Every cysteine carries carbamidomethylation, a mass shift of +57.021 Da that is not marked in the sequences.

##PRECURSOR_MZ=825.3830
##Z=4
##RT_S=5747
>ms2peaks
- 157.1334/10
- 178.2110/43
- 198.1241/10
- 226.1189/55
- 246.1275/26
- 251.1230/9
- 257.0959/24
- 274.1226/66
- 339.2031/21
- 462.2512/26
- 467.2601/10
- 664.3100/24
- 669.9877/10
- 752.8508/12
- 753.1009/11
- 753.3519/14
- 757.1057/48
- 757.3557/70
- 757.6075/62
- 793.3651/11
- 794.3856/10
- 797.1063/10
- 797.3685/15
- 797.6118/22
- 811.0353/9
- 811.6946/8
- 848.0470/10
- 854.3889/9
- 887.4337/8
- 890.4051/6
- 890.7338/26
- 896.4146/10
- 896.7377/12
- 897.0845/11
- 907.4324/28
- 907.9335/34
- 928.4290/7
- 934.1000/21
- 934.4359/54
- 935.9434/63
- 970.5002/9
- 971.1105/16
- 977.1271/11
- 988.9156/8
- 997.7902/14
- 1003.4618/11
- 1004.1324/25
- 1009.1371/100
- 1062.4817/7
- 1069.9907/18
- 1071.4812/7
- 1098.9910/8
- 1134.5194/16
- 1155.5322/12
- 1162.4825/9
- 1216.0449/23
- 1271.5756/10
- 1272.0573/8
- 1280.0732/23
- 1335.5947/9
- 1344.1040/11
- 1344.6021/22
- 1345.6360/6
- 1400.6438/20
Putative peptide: ICPQLQQYEMHGPEGLRVGYYDSDVMGR (0.99)
Formula: C142H216N40O45S3 | Calculated monoisotopic mass: 3297.5005 Da | Precursor error: +0.7 ppm | Matched intensity: 64% | Backbone bonds with an ion: 15 of 27 | Precursor neutral mass: 3297.503 Da | Order not fixed by the main ion series: P3-Q4, P13-E14, G15-V18, G19-D22, S23-D24, V25-R28
Identified fragments: 198.1241 = PQ-CO internal, 226.1189 = PQ internal, 246.1275 = a2, 274.1226 = b2, 339.2031 = PQL internal, 462.2512 = y4, 467.2601 = PQLQ internal, 664.3100 = y6, 669.9877 = y18+++, 757.1057 = y26++++, 757.3557 = y13-NH3++, 794.3856 = y14++, 811.0353 = y21+++, 896.4146 = y23+++, 907.4324 = y16++, 907.9335 = y16++ M+1, 934.1000 = y24+++, 934.4359 = y24+++ M+1, 935.9434 = y17++, 1009.1371 = y26+++, 1062.4817 = y27+++, 1069.9907 = y19++, 1134.5194 = y20++, 1162.4825 = y10, 1216.0449 = y21++, 1280.0732 = y22++, 1335.5947 = y23-NH3++, 1344.1040 = y23++, 1344.6021 = y23++ M+1, 1400.6438 = y24++

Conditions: In terms of species, the sample is from Macaca mulatta. Conditions of this sample: material: depleted plasma; health: cortical injury of primary motor cortex; time: 14 days after injury (before second infusion). Cleaved with trypsin. Tandem mass spectra were obtained on Orbitrap Fusion Lumos by means of HCD fragmentation.